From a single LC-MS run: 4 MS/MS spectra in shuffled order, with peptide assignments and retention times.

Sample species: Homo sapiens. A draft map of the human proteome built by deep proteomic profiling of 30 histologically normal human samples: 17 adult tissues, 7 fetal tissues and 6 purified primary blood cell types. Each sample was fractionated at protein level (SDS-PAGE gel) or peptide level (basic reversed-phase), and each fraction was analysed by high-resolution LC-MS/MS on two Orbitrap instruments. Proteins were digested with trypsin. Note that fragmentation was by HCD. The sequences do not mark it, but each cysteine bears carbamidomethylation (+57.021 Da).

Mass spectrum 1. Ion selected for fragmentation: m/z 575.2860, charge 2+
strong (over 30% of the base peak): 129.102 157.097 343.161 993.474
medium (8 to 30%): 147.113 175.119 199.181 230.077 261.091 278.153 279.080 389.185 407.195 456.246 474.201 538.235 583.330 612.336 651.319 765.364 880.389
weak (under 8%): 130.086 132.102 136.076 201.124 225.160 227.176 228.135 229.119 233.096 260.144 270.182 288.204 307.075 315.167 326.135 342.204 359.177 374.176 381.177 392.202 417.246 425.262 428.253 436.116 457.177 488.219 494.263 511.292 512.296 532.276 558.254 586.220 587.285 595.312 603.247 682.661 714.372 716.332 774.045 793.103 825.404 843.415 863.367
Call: (+43.01)-ILDNLMEMK
Assignment confidence: 99%
Peaks accounted for: 129.102 = a1; 130.086 = y1-17; 147.113 = y1; 157.097 = b1; 201.124 = int. LD-28; 228.135 = int. NL; 229.119 = int. LD; 230.077 = int. DN; 233.096 = int. ME-28; 260.144 = y2-18; 261.091 = int. ME; 270.182 = b2; 278.153 = y2; 343.161 = int. LDN; 359.177 = int. NLM; 374.176 = y6-18^2; 389.185 = y3-18; 407.195 = y3; 456.246 = int. LDNL; 474.201 = int. DNLM; 488.219 = int. NLME; 538.235 = y4; 595.312 = b5-17; 612.336 = b5; 651.319 = y5; 765.364 = y6; 863.367 = y7-17; 880.389 = y7; 993.474 = y8
Elution time: 78.4 minutes

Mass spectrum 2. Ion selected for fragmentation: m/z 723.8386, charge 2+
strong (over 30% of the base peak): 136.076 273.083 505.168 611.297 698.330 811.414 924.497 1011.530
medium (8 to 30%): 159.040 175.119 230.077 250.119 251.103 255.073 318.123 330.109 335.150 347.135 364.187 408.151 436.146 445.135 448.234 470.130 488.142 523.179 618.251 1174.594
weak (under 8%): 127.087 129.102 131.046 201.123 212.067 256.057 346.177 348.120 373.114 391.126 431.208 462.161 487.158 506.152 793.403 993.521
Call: (+43.01)-DNYSLLSYICR
Assignment confidence: 99%
Peaks accounted for: 131.046 = a1; 136.076 = Y immonium; 159.040 = b1; 175.119 = y1; 201.123 = int. SL; 251.103 = int. YS; 255.073 = b2-18; 256.057 = b2-17; 273.083 = b2; 318.123 = y2-17; 335.150 = y2; 346.177 = int. YSL-18; 364.187 = int. YSL; 408.151 = a3; 431.208 = y3-17; 436.146 = b3; 448.234 = y3; 505.168 = b4-18; 506.152 = b4-17; 523.179 = b4; 611.297 = y4; 618.251 = b5-18; 698.330 = y5; 793.403 = y6-18; 811.414 = y6; 924.497 = y7; 993.521 = y8-18; 1011.530 = y8; 1174.594 = y9
Elution time: 69.9 minutes

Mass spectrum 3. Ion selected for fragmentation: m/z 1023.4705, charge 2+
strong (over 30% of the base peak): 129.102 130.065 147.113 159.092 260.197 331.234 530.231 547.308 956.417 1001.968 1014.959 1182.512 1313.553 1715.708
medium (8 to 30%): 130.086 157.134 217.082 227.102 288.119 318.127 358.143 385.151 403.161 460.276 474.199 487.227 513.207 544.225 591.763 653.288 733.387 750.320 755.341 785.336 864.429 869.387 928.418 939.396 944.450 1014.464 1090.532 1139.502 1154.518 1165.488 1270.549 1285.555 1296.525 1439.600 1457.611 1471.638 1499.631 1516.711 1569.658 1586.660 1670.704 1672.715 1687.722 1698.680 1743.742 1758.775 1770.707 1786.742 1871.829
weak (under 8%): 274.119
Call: (+43.01)-DNTRPGANSPEMWSEAIK
Assignment confidence: 99%
Peaks accounted for: 129.102 = y1-18; 130.086 = y1-17; 147.113 = y1; 159.092 = W immonium; 217.082 = int. SE; 227.102 = int. PE; 260.197 = y2; 274.119 = int. WS; 288.119 = int. SEA; 318.127 = int. MW; 331.234 = y3; 358.143 = int. PEM; 385.151 = int. WSE-18; 403.161 = int. WSE; 460.276 = y4; 474.199 = int. WSEA; 513.207 = b4-17; 530.231 = b4; 544.225 = int. PEMW; 547.308 = y5; 591.763 = b11^2; 733.387 = y6; 750.320 = b13^2; 755.341 = b7; 864.429 = y7; 869.387 = b8; 928.418 = a9; 939.396 = b9-17; 944.450 = y17^2; 956.417 = b9; 1014.464 = prec-18^2; 1014.959 = prec-17^2; 1090.532 = y9; 1154.518 = a11; 1165.488 = b11-17; 1182.512 = b11; 1285.555 = a12; 1296.525 = b12-17; 1313.553 = b12; 1471.638 = a13; 1499.631 = b13; 1516.711 = y14; 1586.660 = b14; 1687.722 = a15; 1698.680 = b15-17; 1715.708 = b15; 1786.742 = b16
Elution time: 52.3 minutes

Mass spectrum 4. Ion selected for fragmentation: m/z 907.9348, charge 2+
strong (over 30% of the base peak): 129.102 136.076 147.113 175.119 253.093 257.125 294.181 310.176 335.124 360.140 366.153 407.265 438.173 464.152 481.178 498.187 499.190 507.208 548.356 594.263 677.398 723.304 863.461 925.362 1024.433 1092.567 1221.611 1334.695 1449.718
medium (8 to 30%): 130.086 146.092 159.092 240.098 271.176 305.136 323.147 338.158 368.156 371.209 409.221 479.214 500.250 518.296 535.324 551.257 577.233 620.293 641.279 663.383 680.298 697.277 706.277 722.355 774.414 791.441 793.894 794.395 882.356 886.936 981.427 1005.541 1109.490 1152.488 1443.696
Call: (+43.01)-GQHDLESDVQQQLFK
Assignment confidence: 99%
Peaks accounted for: 129.102 = y1-18; 130.086 = y1-17; 147.113 = y1; 253.093 = int. HD; 257.125 = int. QQ; 294.181 = y2; 338.158 = a3; 366.153 = b3; 407.265 = y3; 464.152 = b4-17; 481.178 = b4; 518.296 = y4-17; 535.324 = y4; 577.233 = b5-17; 594.263 = b5; 663.383 = y5; 706.277 = b6-17; 723.304 = b6; 774.414 = y6-17; 791.441 = y6; 793.894 = y13^2; 794.395 = y13^2 iso1; 925.362 = b8; 1005.541 = y8; 1024.433 = b9; 1092.567 = y9; 1152.488 = b10; 1221.611 = y10; 1334.695 = y11; 1449.718 = y12
Elution time: 58.7 minutes